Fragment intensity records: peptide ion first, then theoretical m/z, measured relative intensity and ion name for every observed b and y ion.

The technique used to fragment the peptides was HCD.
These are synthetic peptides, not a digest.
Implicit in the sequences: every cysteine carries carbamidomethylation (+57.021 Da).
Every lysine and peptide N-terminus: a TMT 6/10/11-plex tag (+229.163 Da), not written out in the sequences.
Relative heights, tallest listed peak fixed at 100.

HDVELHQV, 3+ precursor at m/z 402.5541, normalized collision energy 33
- 118.086;5 y1
- 184.118;58 b1²⁺
- 241.632;77 b2²⁺
- 246.145;9 y2
- 291.166;15 b3²⁺
- 355.687;32 b4²⁺
- 367.229;67 b1
- 383.204;22 y3
- 412.229;7 b5²⁺
- 480.759;9 b6²⁺
- 482.256;100 b2
- 496.288;7 y4
- 544.788;1 b7²⁺
- 581.324;13 b3
- 625.330;9 y5
- 710.367;51 b4
- 724.399;1 y6
- 823.451;34 b5

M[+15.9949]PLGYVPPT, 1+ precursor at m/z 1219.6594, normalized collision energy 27
- 314.171;9 y3
- 377.206;8 b1
- 587.342;4 b3
- 644.364;3 b4
- 807.427;27 b5
- 843.461;4 y8
- 906.496;100 b6
- 1003.548;2 b7

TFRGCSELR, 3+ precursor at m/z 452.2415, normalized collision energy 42
- 175.119;100 y1
- 288.203;92 y2
- 317.697;9 b3²⁺
- 331.218;43 b1
- 346.208;4 b4²⁺
- 417.246;12 y3
- 426.223;7 b5²⁺
- 469.739;16 b6²⁺
- 478.286;22 b2
- 504.278;32 y4
- 512.753;7 y8²⁺
- 534.261;27 b7²⁺
- 664.308;11 y5
- 691.409;2 b4
- 721.330;34 y6

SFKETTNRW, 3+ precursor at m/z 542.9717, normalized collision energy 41
- 205.097;38 y1
- 317.202;49 b1
- 361.198;17 y2
- 411.268;63 b3²⁺
- 464.271;31 b2
- 475.789;100 b4²⁺
- 526.313;70 b5²⁺
- 576.289;17 y4
- 576.837;42 b6²⁺
- 582.322;14 y7²⁺
- 633.858;83 b7²⁺
- 655.856;22 y8²⁺
- 677.337;37 y5
- 806.379;19 y6
- 1266.709;4 b7